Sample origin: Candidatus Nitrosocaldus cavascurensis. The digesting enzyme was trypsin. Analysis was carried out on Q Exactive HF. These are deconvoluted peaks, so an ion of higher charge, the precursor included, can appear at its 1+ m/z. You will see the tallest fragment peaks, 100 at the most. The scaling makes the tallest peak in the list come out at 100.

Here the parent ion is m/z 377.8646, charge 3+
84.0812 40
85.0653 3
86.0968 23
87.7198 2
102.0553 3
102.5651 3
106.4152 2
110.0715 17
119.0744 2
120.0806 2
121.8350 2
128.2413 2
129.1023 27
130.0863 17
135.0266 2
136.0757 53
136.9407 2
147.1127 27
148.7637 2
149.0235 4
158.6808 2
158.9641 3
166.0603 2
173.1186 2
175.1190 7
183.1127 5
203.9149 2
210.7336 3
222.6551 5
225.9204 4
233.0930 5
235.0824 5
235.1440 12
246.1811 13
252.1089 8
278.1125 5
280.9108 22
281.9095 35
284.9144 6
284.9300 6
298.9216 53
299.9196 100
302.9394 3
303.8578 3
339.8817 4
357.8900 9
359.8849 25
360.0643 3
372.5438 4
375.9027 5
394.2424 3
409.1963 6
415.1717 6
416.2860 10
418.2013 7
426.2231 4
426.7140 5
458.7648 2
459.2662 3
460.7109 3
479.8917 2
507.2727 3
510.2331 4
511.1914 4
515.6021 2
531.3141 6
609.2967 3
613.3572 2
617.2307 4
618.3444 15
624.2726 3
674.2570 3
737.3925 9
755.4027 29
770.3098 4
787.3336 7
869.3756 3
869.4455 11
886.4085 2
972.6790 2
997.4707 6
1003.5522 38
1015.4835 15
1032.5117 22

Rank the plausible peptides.
1. VYNHSN(deam)GIVK (confidence 0.99)

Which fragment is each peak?
84.0812 is imm K-NH3, 86.0968 is imm L/I, 110.0715 is imm H, 129.1023 is y1-H2O, 130.0863 is y1-NH3, 136.0757 is imm Y, 147.1127 is y1, 235.1440 is a2, 246.1811 is y2, 415.1717 is internal YNH, 416.2860 is y4, 426.2231 is y8-H2O++, 426.7140 is y8-NH3++, 531.3141 is y5, 618.3444 is y6, 737.3925 is y7-H2O, 755.4027 is y7, 869.3756 is b8-NH3, 869.4455 is y8, 886.4085 is b8, 1015.4835 is y9-NH3, 1032.5117 is y9